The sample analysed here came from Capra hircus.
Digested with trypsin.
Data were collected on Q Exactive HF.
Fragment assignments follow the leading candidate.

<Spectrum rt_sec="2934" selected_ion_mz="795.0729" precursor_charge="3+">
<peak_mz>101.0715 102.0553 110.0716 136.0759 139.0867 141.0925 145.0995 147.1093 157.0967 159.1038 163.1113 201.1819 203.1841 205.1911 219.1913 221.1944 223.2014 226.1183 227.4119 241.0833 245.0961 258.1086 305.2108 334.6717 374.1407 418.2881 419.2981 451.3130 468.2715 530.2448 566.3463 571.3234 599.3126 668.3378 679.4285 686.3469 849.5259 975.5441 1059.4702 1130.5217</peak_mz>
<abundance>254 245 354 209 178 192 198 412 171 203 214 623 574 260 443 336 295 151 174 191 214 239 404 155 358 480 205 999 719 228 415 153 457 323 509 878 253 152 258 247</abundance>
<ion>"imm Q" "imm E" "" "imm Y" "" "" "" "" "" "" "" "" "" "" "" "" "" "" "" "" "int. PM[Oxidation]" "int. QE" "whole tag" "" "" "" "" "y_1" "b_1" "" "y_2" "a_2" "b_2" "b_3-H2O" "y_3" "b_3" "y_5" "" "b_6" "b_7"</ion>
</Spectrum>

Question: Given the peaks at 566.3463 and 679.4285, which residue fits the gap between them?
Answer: The gap comes to 113.0822. The residue that fits is leucine or isoleucine (L/I), residue mass 113.0841.

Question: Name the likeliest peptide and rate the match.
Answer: [iTRAQ8plex]-YMSPM[Oxidation]EAQEFGILDK[iTRAQ8plex]
Match confidence: 99%
Next best: none close

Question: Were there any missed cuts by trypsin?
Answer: None present.

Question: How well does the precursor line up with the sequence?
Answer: The computed m/z is 795.0760; the error is therefore -3.9 ppm.

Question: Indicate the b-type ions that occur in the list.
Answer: b1, b2, b3, b6 and b7.